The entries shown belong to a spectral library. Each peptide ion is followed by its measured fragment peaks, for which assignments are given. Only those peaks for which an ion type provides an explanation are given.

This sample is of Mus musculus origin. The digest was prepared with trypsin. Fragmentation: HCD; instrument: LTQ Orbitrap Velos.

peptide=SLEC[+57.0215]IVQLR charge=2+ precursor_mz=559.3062
101.071 2 immonium Q
102.056 4 immonium E
173.129 100 a2
175.119 18 y1
183.112 3 b2-H2O
201.124 31 b2
246.128 5 int(C[+57.0215]I-CO)
272.070 4 int(EC[+57.0215]-H2O)
274.121 3 int(C[+57.0215]I)
288.204 10 y2
290.081 8 int(EC[+57.0215])
312.156 3 b3-H2O
399.233 4 y3-NH3
416.264 22 y3
515.331 35 y4
628.412 29 y5
788.447 39 y6
917.490 37 y7
Assignment confidence: 0.99

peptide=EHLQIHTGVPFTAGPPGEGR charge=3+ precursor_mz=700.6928
101.072 12 immonium Q
102.056 15 a1
110.072 44 immonium H
120.081 49 immonium F
159.077 16 int(TG)
175.119 17 y1
187.071 16 int(GE)
217.134 20 int(PF-CO)
232.140 20 y2
245.129 48 int(PF)
249.097 20 b2-H2O
267.109 42 b2
306.659 45 y6^2+
328.166 35 int(PFT-H2O)
346.176 14 int(PFT)
380.194 18 b3
449.733 33 b8-H2O^2+
508.260 37 b4
515.262 58 y5
534.264 13 y11-H2O^2+
612.312 69 y6
669.333 100 y7
740.367 94 y8
841.421 65 y9
842.411 36 b7-NH3
1015.534 44 b9
1085.548 73 y11
Assignment confidence: 0.99